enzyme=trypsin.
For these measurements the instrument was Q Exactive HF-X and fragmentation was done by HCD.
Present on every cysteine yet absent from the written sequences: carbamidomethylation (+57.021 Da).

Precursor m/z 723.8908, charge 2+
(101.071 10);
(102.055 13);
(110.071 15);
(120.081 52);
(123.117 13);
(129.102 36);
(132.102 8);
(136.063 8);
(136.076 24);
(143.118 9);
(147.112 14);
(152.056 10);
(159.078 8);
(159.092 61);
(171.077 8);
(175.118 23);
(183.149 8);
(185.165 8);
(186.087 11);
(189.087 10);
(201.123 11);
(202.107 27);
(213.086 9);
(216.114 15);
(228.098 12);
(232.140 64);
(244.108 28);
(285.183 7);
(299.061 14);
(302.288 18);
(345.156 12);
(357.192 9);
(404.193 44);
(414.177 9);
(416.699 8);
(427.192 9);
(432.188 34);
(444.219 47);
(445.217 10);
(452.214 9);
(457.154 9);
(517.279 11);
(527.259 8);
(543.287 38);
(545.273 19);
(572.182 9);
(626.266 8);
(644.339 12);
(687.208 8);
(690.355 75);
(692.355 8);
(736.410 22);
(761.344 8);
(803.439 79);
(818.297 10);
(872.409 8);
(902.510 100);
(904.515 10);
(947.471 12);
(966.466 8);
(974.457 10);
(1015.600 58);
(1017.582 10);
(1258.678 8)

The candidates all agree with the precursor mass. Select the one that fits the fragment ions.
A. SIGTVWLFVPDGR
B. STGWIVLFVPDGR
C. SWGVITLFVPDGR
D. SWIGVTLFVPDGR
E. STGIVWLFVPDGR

Option: B; peptide: STGWIVLFVPDGR. Matched b and y ions per candidate: 8 for A, 12 for B, 8 for C, 7 for D and 9 for E.

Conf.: 99%
Peak labels: 902.510: y8; 803.439: y7; 690.355: y6; 232.140: y2; 159.092: imm. W; 1015.600: y9; 120.081: imm. F; 444.219: y4; 404.193: a4; 543.287: y5; 432.188: b4; 244.108: GW internal; 175.118: y1; 545.273: b5; 216.114: GW-CO internal; 345.156: TGW internal; 228.098: b3-H2O; 644.339: b6; 517.279: a5; 189.087: b2; 427.192: y4-NH3; 357.192: GWI internal; 213.086: PD internal; 414.177: b4-H2O; 171.077: b2-H2O; 527.259: b5-H2O; 159.078: TG internal